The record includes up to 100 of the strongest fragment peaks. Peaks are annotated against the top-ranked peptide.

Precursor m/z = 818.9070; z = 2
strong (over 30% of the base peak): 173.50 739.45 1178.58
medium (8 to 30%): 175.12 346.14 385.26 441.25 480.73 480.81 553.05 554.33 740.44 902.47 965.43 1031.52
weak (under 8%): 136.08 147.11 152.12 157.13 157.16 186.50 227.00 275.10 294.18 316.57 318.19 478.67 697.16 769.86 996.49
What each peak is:
| m/z | ion |
|---|---|
| 175.12 | y(1) +R |
| 385.26 | y(3) +PL |
| 739.45 | y(7) |
| 902.47 | y(8) +M[Dioxidation] |
| 1031.52 | y(9) +E |
| 1178.58 | y(10) +F |
| 346.14 | b(3) +ALC[Carboxymethyl] |
| 157.13 | a(2) |
Rank 1: ALC[Carboxymethyl]LFEM[Dioxidation]PTGVPLR
Estimated confidence: 0.90
Competing matches: -
Formula: C72H117N17O22S2 | Calculated mass: 1635.8000 Da | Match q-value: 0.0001

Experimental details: Sample: Sus scrofa. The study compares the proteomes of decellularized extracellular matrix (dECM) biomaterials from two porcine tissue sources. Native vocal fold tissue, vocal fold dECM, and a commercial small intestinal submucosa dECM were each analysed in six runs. Sample conditions: material: small intestinal submucosa; treatment: decellularized (commercial). Protein digestion was performed with trypsin. Acquired on Orbitrap Fusion.